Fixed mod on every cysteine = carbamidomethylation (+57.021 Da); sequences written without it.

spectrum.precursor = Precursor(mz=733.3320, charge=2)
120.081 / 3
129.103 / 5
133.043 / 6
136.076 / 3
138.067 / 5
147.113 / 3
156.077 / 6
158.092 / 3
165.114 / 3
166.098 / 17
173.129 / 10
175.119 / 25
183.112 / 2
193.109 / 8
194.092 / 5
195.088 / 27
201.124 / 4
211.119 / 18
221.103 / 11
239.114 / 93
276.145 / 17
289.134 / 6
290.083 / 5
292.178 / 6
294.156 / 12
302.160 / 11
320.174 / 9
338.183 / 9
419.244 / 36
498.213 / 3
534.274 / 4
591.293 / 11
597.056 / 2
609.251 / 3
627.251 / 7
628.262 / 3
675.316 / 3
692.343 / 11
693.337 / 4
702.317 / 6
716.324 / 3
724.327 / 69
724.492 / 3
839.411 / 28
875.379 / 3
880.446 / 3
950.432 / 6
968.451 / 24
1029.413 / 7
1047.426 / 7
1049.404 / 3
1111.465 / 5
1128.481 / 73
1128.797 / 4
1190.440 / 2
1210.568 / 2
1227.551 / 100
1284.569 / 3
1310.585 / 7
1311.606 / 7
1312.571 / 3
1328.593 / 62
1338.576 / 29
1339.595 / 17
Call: HTVCEFTGDIMR (99%)
PTMs: only the fixed ones
Calculated monoisotopic mass: 1464.6490 Da
Precursor error: +0.3 ppm
Backbone bonds with an ion: 10 of 11
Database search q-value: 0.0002
Residues whose order the peaks leave open: I10-M11
Fragment assignments: y1+ 175.119 | y3+ 419.244 | y4+ 534.274 | y5+ 591.293 | y6+ 692.343 | y7+ 839.411 | y8+ 968.451 | y9+ 1128.481 | y10+ 1227.551 | y11+ 1328.593 | b2+ 239.114 | b3+ 338.183 | b4+ 498.213 | b5+ 627.251 | b7+ 875.379 | b9+ 1047.426 | y1-NH3+ 158.092 | y2-NH3+ 289.134 | y6-NH3+ 675.316 | y8-H2O+ 950.432 | y9-NH3+ 1111.465 | y11-H2O+ 1310.585 | b2-H2O+ 221.103 | b3-H2O+ 320.174 | b5-H2O+ 609.251 | b9-H2O+ 1029.413 | a2+ 211.119 | precursor-H2O++ 724.327 | int(TV-CO) 173.129 | int(TV-H2O) 183.112 | int(TV) 201.124 | int(CE) 290.083 | F immonium 120.081 | C(cam) immonium 133.043

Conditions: The peptides come from proteins digested with trypsin. The peptides were measured on Q Exactive HF.